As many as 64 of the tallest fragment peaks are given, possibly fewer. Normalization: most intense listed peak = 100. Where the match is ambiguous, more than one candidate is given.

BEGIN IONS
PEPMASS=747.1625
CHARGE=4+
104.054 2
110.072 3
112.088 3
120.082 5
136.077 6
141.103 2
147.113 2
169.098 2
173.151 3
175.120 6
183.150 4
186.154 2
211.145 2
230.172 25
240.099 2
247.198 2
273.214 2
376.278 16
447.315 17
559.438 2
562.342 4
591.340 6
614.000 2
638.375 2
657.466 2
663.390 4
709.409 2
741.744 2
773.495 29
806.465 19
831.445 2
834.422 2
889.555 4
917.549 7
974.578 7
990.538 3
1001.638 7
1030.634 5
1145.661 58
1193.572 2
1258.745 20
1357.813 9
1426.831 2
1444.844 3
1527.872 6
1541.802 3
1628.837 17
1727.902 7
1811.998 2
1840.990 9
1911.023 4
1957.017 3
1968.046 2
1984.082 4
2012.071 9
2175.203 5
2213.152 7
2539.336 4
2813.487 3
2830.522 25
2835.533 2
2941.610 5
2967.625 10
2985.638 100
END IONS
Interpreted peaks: none
Assignment: not identified
Observed mass: 2984.621 Da

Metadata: This sample is of Cupriavidus necator H16 origin. Sample conditions: strain: H16; material: cells. Proteolysis: trypsin. Recorded on Q Exactive. Charge deconvolution was applied to those fragments whose charge was readable.